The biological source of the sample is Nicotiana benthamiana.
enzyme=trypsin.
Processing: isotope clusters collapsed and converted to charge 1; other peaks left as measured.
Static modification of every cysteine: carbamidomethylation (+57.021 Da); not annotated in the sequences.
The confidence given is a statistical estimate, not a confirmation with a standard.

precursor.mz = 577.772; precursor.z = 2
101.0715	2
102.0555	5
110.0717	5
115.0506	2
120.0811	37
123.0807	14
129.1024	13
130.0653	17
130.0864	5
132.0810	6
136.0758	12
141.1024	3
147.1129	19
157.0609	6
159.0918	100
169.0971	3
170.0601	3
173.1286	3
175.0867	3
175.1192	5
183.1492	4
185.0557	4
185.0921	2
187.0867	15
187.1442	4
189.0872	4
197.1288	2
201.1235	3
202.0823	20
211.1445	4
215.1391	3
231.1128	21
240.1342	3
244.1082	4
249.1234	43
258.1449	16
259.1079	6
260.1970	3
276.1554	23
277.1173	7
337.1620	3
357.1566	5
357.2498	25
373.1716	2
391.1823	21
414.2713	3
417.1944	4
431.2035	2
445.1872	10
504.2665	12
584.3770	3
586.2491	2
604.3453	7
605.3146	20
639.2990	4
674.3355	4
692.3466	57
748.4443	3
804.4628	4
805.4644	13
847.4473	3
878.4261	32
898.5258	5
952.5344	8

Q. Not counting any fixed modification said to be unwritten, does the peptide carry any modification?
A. No.

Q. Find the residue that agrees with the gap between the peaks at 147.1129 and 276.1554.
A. The gap comes to 129.0425. The residue that fits is glutamate (E), residue mass 129.0426.

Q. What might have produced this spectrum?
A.
- EFWSTIDEK [99%]

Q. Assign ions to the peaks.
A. 102.06 -> a1, 120.08 -> immonium F, 129.10 -> y1-H2O, 130.09 -> y1-NH3, 147.11 -> y1, 159.09 -> immonium W, 187.14 -> internal-TI-CO, 189.09 -> internal-ST, 197.13 -> internal-TI-H2O, 215.14 -> internal-TI, 249.12 -> a2, 258.14 -> y2-H2O, 259.11 -> b2-H2O, 276.16 -> y2, 277.12 -> b2, 373.17 -> y3-H2O, 391.18 -> y3, 431.20 -> y7-NH3^2+, 445.19 -> b3-H2O, 504.27 -> y4, 605.31 -> y5, 674.34 -> y6-H2O, 692.35 -> y6, 878.43 -> y7

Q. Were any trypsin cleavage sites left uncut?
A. Zero missed sites.

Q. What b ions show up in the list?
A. b2.

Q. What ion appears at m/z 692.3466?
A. m/z 692.3466: y6, the last 6 residues (STIDEK), charge 1+.